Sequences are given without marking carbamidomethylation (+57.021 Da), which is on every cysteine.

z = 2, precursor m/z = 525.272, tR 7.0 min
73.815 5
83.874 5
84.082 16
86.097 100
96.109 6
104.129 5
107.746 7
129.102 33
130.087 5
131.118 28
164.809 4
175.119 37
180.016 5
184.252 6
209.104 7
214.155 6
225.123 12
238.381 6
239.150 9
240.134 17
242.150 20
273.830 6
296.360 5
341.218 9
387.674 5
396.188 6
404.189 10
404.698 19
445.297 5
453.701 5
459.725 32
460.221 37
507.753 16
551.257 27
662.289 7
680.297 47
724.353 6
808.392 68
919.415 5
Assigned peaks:
  175.119 y1+ +R
  404.189 y3+ +ND
  551.257 y4+ +F
  680.297 y5+ +E
  808.392 y6+ +K
  404.698 y6++
  242.150 b2+ +IQ
  662.289 y5-H2O+
  396.188 y6-NH3++
  919.415 y7-NH3+
  459.725 y7-H2O++
  460.221 y7-NH3++
  225.123 b2-NH3+
  214.155 a2+
  84.082 immonium K-NH3
  86.097 immonium L/I
Possible peptides:
1. IQKEFNDR [very high, 99%]
Formula: C45H72N14O15 | Calculated monoisotopic mass: 1048.5302 Da | Cleavages seen: 5 of 7 | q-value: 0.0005 | Organism: Aspergillus brasiliensis | Neutral mass: 1048.529 Da

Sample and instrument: Source organism: Aspergillus brasiliensis CBS 101740. The peptides result from digestion with trypsin. Instrument: Q Exactive HF.